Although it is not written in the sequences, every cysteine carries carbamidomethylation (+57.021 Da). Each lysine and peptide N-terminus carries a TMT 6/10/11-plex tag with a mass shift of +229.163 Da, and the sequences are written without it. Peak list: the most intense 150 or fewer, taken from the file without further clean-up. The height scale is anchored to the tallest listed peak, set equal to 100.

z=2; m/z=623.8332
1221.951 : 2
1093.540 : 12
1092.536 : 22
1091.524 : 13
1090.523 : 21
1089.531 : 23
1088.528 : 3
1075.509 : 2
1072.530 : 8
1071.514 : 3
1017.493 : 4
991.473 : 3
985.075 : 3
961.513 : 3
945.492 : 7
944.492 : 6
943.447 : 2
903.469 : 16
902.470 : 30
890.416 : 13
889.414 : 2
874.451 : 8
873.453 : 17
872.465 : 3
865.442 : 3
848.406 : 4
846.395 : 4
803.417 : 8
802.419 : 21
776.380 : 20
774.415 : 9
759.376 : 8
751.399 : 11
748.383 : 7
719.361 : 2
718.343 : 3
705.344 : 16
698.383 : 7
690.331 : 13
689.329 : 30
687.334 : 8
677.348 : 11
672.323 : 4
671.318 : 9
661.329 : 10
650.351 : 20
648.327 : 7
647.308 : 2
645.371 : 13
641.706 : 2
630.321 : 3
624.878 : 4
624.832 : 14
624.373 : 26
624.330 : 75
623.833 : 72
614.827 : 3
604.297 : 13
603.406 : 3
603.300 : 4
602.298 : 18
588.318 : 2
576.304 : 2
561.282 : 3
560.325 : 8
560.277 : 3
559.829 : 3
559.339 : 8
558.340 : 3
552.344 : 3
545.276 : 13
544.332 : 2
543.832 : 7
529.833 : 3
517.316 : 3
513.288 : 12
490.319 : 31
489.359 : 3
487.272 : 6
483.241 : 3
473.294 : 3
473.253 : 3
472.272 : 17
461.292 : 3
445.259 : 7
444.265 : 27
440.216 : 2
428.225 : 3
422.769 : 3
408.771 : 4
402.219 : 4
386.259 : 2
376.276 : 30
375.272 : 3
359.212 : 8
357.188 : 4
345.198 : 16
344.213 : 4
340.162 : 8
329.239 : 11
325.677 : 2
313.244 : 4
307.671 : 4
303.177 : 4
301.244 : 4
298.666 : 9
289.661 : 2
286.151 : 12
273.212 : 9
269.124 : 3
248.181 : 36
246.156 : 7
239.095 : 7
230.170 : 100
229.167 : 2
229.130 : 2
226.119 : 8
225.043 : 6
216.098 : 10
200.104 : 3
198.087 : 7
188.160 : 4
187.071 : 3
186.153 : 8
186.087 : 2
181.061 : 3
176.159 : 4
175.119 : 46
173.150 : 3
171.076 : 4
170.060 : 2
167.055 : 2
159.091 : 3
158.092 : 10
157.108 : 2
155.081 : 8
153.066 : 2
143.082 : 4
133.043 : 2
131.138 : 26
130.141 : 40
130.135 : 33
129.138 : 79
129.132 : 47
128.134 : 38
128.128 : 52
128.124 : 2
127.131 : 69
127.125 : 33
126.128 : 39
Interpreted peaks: 126.128 -> reporter ion | 127.125 -> reporter ion | 127.131 -> reporter ion | 128.124 -> reporter ion | 128.128 -> reporter ion | 128.134 -> reporter ion | 129.132 -> reporter ion | 129.138 -> reporter ion | 130.135 -> reporter ion | 130.141 -> reporter ion | 131.138 -> reporter ion | 157.108 -> y1-H2O | 158.092 -> y1-NH3 | 175.119 -> y1 | 230.170 -> cleaved tag | 286.151 -> y2-NH3 | 303.177 -> y2 | 345.198 -> b1 | 357.188 -> y3-NH3 | 402.219 -> b2 | 428.225 -> y4-NH3 | 445.259 -> y4 | 473.253 -> b3 | 558.340 -> y5 | 602.298 -> b4 | 603.300 -> b4 iso1 | 614.827 -> precursor-H2O 2+ | 623.833 -> precursor 2+ | 624.330 -> precursor 2+ iso1 | 624.832 -> precursor 2+ iso2 | 645.371 -> y6 | 671.318 -> b5-H2O | 672.323 -> b5-H2O iso1 | 689.329 -> b5 | 690.331 -> b5 iso1 | 774.415 -> y7 | 802.419 -> b6 | 803.417 -> b6 iso1 | 873.453 -> b7 | 874.451 -> b7 iso1 | 902.470 -> y9 | 903.469 -> y9 iso1 | 944.492 -> b8 | 945.492 -> b8 iso1 | 1072.530 -> b9
Peptide matches:
1. DGAESLAAQR (confident, 99%)
Modifications: only the fixed ones; Formula: C48[13C]4H88N15[15N]O19; Precursor error: +0.2 ppm; Intensity explained: 59%; Backbone bonds with an ion: 9 of 9; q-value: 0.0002; Protein: Thioredoxin domain-containing protein 11 (TXNDC11, Q6PKC3)

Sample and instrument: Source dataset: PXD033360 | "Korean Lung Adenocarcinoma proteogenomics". This one is from Homo sapiens. Recorded for this sample: material: lung tissue; clinical group: never-smoker lung adenocarcinoma without EGFR or ALK alteration; extract: tryptic peptides, high-pH reversed-phase fraction, global proteome; fraction: 10. Digestion protease: trypsin. Note that the data were acquired on Q Exactive with HCD fragmentation.